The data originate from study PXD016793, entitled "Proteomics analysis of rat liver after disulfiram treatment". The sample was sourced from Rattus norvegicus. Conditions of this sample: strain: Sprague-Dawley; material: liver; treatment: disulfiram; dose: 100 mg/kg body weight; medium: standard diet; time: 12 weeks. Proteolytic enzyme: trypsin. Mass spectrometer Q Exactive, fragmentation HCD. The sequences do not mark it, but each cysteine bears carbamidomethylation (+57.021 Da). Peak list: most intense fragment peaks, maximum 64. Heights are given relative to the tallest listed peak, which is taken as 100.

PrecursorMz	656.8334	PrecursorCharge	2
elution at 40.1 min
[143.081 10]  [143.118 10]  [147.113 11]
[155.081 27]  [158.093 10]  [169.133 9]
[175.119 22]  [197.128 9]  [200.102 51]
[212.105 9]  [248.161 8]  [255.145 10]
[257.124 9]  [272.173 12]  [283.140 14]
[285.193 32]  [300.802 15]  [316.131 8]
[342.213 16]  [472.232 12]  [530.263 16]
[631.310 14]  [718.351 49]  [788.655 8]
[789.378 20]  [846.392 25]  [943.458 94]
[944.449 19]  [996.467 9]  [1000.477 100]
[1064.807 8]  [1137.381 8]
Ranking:
1. AAGLGPGASTGSNPR (99%)
PTMs: none
Elemental formula: C53H89N19O20
Mass error: -0.7 ppm
Share of listed intensity explained: 72%
Cleavages seen: 11 of 14
Protein's organism: Rattus norvegicus
Residues the ladder does not order: G11-N13
Labelled peaks:
175.12: y(1)
272.17: y(2)
530.26: y(5)
631.31: y(6)
718.35: y(7)
789.38: y(8)
846.39: y(9)
943.46: y(10)
472.23: y(10)++
1000.48: y(11)
143.08: b(2)
200.10: b(3)
158.09: y(1)-NH3
255.15: y(2)-NH3
155.08: internal-GP
283.14: internal-GPGA